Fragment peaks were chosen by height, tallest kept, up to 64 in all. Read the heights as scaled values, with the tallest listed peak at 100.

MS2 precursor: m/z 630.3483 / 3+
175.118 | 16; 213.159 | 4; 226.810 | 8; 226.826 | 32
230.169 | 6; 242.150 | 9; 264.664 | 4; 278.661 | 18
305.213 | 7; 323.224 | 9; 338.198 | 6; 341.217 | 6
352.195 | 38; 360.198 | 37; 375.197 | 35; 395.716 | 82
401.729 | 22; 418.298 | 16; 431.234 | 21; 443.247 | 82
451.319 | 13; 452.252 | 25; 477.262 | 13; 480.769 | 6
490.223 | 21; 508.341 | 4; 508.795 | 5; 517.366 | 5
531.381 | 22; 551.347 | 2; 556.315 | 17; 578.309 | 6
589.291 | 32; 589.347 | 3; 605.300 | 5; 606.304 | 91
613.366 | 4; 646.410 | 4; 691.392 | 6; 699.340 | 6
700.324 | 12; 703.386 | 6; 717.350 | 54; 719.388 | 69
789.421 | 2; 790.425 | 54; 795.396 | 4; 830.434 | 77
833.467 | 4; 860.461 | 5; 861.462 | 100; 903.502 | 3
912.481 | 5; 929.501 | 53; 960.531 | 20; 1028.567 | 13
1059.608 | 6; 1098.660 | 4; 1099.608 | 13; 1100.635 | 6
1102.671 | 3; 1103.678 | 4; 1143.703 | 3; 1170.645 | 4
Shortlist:
* (tmtpro)-GDEIAAVVLQVDAER 99%
Chemical formula: C75[13C]7H138N20[15N]2O28; Mass error: +0.2 ppm; Matched intensity: 57%; Backbone bonds with an ion: 12 of 14; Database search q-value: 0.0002; Residues whose order the peaks leave open: G1-D2, A13-E14
What each peak is: 175.118: y1, 213.159: int VL, 242.150: int LQ, 305.213: whole tag, 341.217: int VLQ, 375.197: y3, 477.262: b2, 490.223: y4, 578.309: a3, 589.291: y5, 606.304: b3, 691.392: a4, 699.340: y6-H2O, 700.324: y6-NH3, 717.350: y6, 719.388: b4, 790.425: b5, 830.434: y7, 833.467: a6, 861.462: b6, 912.481: y8-NH3, 929.501: y8, 960.531: b7, 1028.567: y9, 1099.608: y10, 1170.645: y11

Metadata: Digestion enzyme: trypsin. Acquisition was done on Orbitrap Fusion Lumos.